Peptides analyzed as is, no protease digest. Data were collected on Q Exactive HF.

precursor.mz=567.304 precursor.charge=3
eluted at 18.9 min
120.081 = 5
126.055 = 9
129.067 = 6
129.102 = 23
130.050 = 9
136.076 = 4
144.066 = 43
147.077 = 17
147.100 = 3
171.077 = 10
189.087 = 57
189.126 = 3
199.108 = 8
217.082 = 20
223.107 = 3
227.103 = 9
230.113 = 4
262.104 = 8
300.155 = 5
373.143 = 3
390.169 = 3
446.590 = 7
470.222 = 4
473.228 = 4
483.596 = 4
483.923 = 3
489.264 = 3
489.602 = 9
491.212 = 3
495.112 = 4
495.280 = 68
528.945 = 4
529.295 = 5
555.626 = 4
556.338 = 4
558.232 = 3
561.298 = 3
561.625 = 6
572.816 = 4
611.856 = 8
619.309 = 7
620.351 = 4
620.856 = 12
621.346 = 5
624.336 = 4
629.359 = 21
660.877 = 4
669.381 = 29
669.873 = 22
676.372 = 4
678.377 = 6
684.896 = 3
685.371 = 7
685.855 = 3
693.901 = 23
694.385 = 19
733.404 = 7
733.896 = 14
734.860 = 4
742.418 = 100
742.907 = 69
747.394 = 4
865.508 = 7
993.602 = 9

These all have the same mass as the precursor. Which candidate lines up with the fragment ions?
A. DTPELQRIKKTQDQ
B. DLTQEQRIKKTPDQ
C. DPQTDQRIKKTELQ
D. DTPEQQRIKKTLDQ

It is A, DTPELQRIKKTQDQ.

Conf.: 99%
What each peak is:
147.077  y1
262.104  y2
390.169  y3
491.212  y4
619.309  y5
747.394  y6
572.816  y9++
629.359  y10++
693.901  y11++
742.418  y12++
495.280  y12+++
217.082  b2
129.067  y1-H2O
130.050  y1-NH3
373.143  y3-NH3
620.351  y10-H2O++
620.856  y10-NH3++
684.896  y11-H2O++
685.371  y11-NH3++
733.404  y12-H2O++
733.896  y12-NH3++
189.087  a2
561.298  parent-H2O+++
561.625  parent-NH3+++
199.108  int TP
227.103  int PE
230.113  int TQ
742.907  y12++ iso1